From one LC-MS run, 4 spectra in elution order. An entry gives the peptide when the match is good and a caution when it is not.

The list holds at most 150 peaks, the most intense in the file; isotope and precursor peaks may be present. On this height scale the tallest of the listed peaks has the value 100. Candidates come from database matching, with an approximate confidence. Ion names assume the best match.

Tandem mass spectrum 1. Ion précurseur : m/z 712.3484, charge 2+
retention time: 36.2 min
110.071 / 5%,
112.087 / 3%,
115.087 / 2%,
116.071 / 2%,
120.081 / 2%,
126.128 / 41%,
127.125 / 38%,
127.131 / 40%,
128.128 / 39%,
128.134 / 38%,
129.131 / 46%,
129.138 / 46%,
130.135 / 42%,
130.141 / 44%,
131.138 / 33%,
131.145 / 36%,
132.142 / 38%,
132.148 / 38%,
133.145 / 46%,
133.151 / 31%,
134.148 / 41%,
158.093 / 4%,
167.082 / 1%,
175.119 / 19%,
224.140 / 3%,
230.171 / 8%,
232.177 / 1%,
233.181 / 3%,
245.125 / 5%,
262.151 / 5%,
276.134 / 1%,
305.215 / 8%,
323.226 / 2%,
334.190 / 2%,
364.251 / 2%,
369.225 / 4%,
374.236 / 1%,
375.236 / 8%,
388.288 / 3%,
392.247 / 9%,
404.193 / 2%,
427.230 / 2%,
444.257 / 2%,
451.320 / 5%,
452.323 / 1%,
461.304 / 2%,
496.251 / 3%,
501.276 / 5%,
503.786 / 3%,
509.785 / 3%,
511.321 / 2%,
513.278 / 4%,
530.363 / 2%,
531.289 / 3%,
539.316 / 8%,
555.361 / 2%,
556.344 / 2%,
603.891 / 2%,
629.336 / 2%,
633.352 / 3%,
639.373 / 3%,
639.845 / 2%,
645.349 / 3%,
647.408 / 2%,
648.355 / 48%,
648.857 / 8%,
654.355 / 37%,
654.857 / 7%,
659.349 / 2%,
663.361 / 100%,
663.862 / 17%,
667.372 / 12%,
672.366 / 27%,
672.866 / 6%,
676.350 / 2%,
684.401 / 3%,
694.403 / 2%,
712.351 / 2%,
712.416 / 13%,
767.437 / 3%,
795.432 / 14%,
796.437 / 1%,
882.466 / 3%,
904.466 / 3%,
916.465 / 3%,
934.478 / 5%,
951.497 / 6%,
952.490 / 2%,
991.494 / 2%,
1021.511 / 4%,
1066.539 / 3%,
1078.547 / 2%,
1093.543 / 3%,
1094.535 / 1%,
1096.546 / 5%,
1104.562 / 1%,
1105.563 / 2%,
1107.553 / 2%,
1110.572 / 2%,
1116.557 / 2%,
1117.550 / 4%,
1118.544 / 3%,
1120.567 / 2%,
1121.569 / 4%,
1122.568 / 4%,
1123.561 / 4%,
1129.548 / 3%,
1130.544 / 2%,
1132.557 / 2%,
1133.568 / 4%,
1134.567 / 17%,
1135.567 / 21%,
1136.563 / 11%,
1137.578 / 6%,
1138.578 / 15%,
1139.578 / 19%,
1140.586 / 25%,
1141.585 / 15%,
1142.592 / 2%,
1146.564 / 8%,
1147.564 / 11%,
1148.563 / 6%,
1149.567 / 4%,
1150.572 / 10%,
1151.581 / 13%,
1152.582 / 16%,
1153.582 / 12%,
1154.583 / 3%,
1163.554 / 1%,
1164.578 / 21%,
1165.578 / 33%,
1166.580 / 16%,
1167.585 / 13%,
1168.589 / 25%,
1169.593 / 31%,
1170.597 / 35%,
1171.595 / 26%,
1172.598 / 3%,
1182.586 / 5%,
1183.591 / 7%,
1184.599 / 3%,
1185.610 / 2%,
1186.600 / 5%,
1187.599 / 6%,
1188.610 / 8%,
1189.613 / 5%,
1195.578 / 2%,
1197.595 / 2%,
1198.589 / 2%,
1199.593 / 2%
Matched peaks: y1+ +R 175.119 | y2+ +S 262.151 | y3+ +L 375.236 | b1+ +(+304.21)-S 392.247 | b2+ +F 539.316 | b3+ +Q 667.372 | b4+ +Q 795.432 | b5+ +S 882.466 | y1-NH3+ 158.093 | y2-NH3+ 245.125 | y4-H3PO4+ 444.257 | y5-H3PO4+ 531.289 | y6-H3PO4+ 659.349 | y8-H3PO4+ 934.478 | a1+ 364.251 | a2+ 511.321 | a3+ 639.373 | a4+ 767.437 | prec-H3PO4++ 663.361 | prec++ 712.351 | internal FQQ 404.193 | imm R-NH3 112.087 | imm F 120.081 | cleaved tag 305.215 | reporter ion 126.128 | reporter ion 127.125 | reporter ion 127.131 | reporter ion 128.128 | reporter ion 128.134 | reporter ion 129.131 | reporter ion 129.138 | reporter ion 130.135 | reporter ion 130.141 | reporter ion 131.138 | reporter ion 131.145 | reporter ion 132.142 | reporter ion 132.148 | reporter ion 133.145 | reporter ion 133.151 | reporter ion 134.148 | prec-H3PO4++ 13C 663.862 | b4+ 13C 796.437
Rank 1: (+304.21)-SFQQSS(+79.97)LSR (98%)
Modified residues: a TMTpro tag on the N-terminus and phosphorylation on S6
Cleavages seen: 8 of 8
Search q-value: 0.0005
Taxon: Homo sapiens

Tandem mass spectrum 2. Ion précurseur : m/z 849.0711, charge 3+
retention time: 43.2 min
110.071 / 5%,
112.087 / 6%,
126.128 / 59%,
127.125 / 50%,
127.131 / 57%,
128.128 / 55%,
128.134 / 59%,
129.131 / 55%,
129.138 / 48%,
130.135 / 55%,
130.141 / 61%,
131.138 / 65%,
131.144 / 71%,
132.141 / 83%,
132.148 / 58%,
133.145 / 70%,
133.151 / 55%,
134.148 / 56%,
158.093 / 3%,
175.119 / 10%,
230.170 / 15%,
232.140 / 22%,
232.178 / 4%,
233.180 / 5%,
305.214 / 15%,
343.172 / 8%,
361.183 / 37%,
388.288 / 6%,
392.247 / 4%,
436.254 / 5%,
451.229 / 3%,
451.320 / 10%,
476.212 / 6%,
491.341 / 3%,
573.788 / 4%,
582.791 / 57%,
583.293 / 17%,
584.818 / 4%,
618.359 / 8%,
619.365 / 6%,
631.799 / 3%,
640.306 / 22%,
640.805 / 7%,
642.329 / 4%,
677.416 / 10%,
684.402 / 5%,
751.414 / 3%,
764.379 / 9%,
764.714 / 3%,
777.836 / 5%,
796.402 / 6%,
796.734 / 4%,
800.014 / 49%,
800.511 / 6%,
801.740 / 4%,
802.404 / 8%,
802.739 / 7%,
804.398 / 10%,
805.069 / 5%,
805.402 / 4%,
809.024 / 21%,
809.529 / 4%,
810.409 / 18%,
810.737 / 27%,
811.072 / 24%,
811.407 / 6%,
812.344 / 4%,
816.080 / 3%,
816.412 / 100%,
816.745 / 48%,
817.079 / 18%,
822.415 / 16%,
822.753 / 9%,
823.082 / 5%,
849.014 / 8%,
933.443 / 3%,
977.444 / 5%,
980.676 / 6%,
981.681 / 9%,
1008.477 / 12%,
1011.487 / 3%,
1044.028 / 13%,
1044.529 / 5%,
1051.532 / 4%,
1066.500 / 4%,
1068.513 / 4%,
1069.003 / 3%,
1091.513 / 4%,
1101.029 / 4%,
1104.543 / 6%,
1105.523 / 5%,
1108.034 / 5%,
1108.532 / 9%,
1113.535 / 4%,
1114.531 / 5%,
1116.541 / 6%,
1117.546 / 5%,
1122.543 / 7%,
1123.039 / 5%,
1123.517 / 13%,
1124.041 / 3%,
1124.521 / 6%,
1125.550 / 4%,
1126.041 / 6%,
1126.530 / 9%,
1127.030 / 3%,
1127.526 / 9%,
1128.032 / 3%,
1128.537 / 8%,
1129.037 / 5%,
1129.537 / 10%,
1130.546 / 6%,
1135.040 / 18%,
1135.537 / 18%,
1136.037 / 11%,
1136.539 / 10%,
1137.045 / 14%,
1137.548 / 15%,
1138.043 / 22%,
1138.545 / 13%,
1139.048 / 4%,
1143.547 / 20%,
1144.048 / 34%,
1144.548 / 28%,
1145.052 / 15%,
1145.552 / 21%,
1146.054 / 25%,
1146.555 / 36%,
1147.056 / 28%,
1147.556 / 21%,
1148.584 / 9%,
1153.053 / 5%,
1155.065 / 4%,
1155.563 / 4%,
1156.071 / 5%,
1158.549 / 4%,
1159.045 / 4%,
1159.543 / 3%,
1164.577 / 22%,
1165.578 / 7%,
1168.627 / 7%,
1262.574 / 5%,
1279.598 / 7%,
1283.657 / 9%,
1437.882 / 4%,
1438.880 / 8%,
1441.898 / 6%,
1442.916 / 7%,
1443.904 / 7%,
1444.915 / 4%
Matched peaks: y1+ +R 175.119 | y2+ +G 232.140 | y3+ +E 361.183 | y4+ +D 476.212 | y10+ 1164.577 | y10++ 582.791 | y11+ +D 1279.598 | y11++ 640.306 | y13++ +C(+57.02)D 777.836 | b1+ +(+304.21)-S 392.247 | y1-NH3+ 158.093 | y3-H2O+ 343.172 | y8-NH3+ 977.444 | y10-H2O++ 573.788 | y11-NH3+ 1262.574 | y11-NH3++ 631.799 | y14-H3PO4++ 812.344 | b5-H3PO4+ 1168.627 | b5-H3PO4++ 584.818 | b6-H3PO4+ 1283.657 | b6-H3PO4++ 642.329 | b13-H3PO4++ 1044.028 | prec-H3PO4+++ 816.412 | imm R-NH3 112.087 | cleaved tag 305.214 | reporter ion 126.128 | reporter ion 127.125 | reporter ion 127.131 | reporter ion 128.128 | reporter ion 128.134 | reporter ion 129.131 | reporter ion 129.138 | reporter ion 130.135 | reporter ion 130.141 | reporter ion 131.138 | reporter ion 131.144 | reporter ion 132.141 | reporter ion 132.148 | reporter ion 133.145 | reporter ion 133.151 | reporter ion 134.148 | y10++ 13C 583.293 | y11++ 13C 640.805 | prec-H3PO4+++ 13C 816.745 | prec-H3PO4+++ 13C2 817.079 | b13-H3PO4++ 13C 1044.529 | y10+ 13C 1165.578
Rank 1: (+304.21)-SK(+304.21)S(+79.97)C(+57.02)DDGLNTFRDEGR (95%)
Modified residues: a TMTpro tag on the N-terminus, a TMTpro tag on K2, phosphorylation on S3 and carbamidomethylation on C4
Cleavages seen: 8 of 15
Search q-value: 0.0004
Taxon: Homo sapiens

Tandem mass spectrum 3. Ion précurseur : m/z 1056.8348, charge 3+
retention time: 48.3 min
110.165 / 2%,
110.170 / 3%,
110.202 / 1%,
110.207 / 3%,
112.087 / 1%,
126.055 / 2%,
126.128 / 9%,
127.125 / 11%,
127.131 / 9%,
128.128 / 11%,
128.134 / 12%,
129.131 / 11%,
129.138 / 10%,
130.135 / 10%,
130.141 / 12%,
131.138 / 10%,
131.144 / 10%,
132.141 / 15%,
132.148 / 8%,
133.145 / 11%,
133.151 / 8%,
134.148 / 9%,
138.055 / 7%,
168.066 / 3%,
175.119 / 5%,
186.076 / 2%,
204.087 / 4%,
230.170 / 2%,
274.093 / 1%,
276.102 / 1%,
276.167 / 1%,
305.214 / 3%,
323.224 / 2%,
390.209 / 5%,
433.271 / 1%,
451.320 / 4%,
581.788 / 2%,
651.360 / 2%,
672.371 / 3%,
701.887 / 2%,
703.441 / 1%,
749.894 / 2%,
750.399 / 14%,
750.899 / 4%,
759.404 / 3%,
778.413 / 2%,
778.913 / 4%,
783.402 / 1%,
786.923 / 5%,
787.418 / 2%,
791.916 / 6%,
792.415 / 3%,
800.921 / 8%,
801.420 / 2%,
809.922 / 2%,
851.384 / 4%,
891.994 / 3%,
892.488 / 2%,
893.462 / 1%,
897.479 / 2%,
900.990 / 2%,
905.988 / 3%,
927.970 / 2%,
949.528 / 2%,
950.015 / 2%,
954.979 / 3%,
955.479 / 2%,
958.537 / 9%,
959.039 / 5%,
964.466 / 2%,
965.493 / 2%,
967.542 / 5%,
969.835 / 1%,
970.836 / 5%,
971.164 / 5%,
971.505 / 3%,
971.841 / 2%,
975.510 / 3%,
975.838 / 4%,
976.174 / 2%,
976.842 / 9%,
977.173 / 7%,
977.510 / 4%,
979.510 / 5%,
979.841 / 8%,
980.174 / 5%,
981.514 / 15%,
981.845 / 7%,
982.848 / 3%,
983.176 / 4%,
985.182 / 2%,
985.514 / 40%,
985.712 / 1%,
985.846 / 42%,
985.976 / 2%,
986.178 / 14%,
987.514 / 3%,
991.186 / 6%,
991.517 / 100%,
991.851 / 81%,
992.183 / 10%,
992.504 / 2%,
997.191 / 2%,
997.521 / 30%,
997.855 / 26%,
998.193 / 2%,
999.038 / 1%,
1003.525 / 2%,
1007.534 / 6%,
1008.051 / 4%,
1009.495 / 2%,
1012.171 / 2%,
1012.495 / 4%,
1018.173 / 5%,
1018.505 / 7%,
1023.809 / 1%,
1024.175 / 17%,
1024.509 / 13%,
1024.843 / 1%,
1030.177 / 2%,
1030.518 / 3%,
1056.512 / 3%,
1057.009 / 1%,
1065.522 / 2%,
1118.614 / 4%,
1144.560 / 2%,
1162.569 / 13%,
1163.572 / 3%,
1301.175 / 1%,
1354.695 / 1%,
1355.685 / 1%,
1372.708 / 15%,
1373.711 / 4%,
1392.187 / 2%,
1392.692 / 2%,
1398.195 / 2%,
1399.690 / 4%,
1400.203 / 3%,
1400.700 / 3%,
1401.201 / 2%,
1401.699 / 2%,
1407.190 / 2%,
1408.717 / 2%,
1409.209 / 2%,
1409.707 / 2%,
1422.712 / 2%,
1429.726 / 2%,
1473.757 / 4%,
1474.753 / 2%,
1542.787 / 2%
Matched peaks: y1+ +R 175.119 | y2+ +T 276.167 | y3+ +N 390.209 | y8+ 851.384 | y9+ +I 964.466 | y10+ +T 1065.522 | y11+ +P 1162.569 | y11++ 581.788 | y13+ +PL 1372.708 | b3+ +(+304.21)-LRE 703.441 | b7+ 1118.614 | y11-H2O+ 1144.560 | y13-H2O+ 1354.695 | y13-NH3+ 1355.685 | y15-H3PO4+ 1542.787 | y17-H3PO4++ 893.462 | b9-H3PO4++ 672.371 | b11-H3PO4++ 759.404 | b14-H3PO4++ 954.979 | prec-H3PO4+++ 1024.175 | imm R-NH3 112.087 | cleaved tag 305.214 | reporter ion 126.128 | reporter ion 127.125 | reporter ion 127.131 | reporter ion 128.128 | reporter ion 128.134 | reporter ion 129.131 | reporter ion 129.138 | reporter ion 130.135 | reporter ion 130.141 | reporter ion 131.138 | reporter ion 131.144 | reporter ion 132.141 | reporter ion 132.148 | reporter ion 133.145 | reporter ion 133.151 | reporter ion 134.148 | b14-H3PO4++ 13C 955.479 | prec-H3PO4+++ 13C 1024.509 | prec-H3PO4+++ 13C2 1024.843 | y11+ 13C 1163.572 | y13+ 13C 1373.711
Rank 1: (+304.21)-LREQGTES(+79.97)RSST(+79.97)PLPTISSSAENTR (50%); else (+304.21)-LREQGTES(+79.97)RSS(+79.97)TPLPTISSSAENTR (25%); else (+304.21)-LREQGTES(+79.97)RS(+79.97)STPLPTISSSAENTR (10%); else other (15%)
Same sequence; the site is what is uncertain.
Taxon: Homo sapiens

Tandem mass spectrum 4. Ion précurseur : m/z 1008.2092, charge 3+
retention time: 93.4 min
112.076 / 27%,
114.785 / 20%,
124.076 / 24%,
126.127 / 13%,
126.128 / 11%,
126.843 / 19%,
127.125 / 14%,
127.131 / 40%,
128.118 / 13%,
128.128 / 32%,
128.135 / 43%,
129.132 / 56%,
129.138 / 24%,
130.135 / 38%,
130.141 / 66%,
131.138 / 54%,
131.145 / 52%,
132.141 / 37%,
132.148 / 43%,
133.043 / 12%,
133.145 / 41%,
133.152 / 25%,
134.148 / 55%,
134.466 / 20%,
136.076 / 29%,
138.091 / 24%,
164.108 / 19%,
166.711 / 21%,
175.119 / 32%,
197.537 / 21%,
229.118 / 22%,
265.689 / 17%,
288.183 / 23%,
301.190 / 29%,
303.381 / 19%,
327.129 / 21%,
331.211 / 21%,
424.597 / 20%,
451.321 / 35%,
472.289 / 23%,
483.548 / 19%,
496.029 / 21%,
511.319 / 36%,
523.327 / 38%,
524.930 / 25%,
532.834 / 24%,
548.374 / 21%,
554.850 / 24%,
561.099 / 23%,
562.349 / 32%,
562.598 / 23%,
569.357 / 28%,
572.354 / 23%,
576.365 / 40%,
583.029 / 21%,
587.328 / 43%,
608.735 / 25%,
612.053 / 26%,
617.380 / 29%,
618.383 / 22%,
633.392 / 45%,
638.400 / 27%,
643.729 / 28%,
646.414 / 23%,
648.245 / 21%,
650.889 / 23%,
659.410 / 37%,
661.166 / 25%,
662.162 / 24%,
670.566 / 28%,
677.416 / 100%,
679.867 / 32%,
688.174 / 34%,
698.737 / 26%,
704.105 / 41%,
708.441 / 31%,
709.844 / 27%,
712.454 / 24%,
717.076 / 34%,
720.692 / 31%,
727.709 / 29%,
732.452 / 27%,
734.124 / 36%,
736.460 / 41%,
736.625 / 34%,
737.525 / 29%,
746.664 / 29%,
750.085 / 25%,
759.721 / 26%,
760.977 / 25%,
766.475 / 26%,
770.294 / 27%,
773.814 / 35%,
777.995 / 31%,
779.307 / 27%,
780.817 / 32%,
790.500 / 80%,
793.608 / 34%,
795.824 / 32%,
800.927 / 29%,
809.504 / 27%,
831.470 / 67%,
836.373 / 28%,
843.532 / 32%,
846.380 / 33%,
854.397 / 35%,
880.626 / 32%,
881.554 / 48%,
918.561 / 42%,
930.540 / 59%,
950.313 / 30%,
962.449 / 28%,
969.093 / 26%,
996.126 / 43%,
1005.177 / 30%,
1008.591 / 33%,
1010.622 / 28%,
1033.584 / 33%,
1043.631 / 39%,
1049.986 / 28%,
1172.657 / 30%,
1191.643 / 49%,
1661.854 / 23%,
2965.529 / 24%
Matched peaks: y1+ +R 175.119 | y8+ 831.470 | y9+ +V 930.540 | y10+ +L 1043.631 | y11+ +E 1172.657 | y15+ 1661.854 | b3+ +(+304.21)-GTI 576.365 | b4+ +T 677.416 | b5+ +I 790.500 | b6+ +Q 918.561 | b7+ +D 1033.584 | b9+ +TG 1191.643 | b4-H2O+ 659.410 | a3+ 548.374 | reporter ion 126.127 | reporter ion 126.128 | reporter ion 127.125 | reporter ion 127.131 | reporter ion 128.128 | reporter ion 128.135 | reporter ion 129.132 | reporter ion 129.138 | reporter ion 130.135 | reporter ion 130.141 | reporter ion 131.138 | reporter ion 131.145 | reporter ion 132.141 | reporter ion 132.148 | reporter ion 133.145 | reporter ion 133.152 | reporter ion 134.148
Rank 1: (+304.21)-GTITIQDTGIGMTQEELVSNLGTIAR (90%)
Modified residues: a TMTpro tag on the N-terminus
Cleavages seen: 12 of 25
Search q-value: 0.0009
Taxon: Homo sapiens

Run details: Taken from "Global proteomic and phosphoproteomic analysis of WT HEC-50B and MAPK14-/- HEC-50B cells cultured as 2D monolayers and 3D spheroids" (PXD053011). Source species: Homo sapiens. Recorded for this sample: strain: HEC-50B; material: cells; time: 12 days culture; extract: phosphopeptides (Fe-NTA enrichment); mixed conditions: wild type and MAPK14 knockout, 2D monolayer and 3D spheroid; fraction: 2. The proteins were cleaved with trypsin. The spectra come from Orbitrap Exploris 480, and fragmentation was by HCD.